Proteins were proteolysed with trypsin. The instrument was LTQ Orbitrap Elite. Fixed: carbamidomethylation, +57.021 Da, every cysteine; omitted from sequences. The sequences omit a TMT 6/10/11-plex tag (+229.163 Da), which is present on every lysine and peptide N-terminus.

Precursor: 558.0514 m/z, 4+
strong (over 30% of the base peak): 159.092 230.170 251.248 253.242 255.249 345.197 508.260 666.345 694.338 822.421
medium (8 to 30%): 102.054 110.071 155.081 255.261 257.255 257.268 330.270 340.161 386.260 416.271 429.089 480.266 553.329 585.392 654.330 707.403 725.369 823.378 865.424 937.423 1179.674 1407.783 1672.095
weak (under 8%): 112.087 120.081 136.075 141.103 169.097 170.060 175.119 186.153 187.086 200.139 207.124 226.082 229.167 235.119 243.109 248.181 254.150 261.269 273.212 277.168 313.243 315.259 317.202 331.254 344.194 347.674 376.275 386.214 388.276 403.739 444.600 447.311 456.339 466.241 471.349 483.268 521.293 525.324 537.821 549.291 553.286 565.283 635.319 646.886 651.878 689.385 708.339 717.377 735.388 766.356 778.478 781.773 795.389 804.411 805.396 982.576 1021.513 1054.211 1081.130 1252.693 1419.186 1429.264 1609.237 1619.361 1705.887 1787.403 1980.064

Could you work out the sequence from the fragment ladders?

Precursor m/z 558.0514 at 4+ works out to 2228.176 Da neutral mass.

y series | from C-terminus | start H2O + H+ (19.018):
y2 243.109: +224.091 = perhaps H + S (order unknown)
y3 340.161: +97.052 = P
y5 553.286: +213.125 = perhaps G + R, or N + V (order unknown)
y6 654.330: +101.044 = T
y7 725.369: +71.039 = A
y8 822.421: +97.052 = P
y9 1179.674: +357.253 = K(+229.16)
End of the y ladder to MH+: 1049.51 = an unresolved gap

b series read N-terminus first; origin at a proton (1.007):
b1 345.197: +344.190 = D with the terminal +229.16
b2 508.260: +163.063 = Y
b3 694.338: +186.078 = W
b4 823.378: +129.040 = E
b5 937.423: +114.045 = N
b7 1407.783: +470.360 = perhaps K(+229.16) + L/I (order unknown)

Between the cleavages of b 937.423 and y 1179.674, by the precursor mass: 113.09 = L/I

These steps get as far as DYWENLKPAT<213.125>P<224.091>, leaving the gaps open. Leu and Ile weigh the same, so both are written L.

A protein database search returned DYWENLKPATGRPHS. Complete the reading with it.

- GR: calculated 213.123, observed 213.125
- HS: calculated 224.091, observed 224.091
Whole peptide: calculated 2228.174 Da, measured 2228.176.

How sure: 99%
Peak assignments:
102.05  E immonium
110.07  H immonium
112.09  R-17 immonium
136.08  Y immonium
141.10  internal PA-28
159.09  W immonium
169.10  internal PA
207.12  internal PH-28
230.17  tag ion
235.12  internal PH
243.11  y2
317.20  a1
340.16  y3
345.20  b1
386.21  internal ATGR
471.35  internal LK
480.27  a2
483.27  internal PATGR
508.26  b2
553.29  y5
585.39  internal NLK
646.89  y10^2
654.33  y6
666.35  a3
694.34  b3
708.34  y7-17
725.37  y7
795.39  a4
804.41  y8-18
805.40  y8-17
822.42  y8
823.38  b4
937.42  b5
1179.67  y9
1407.78  b7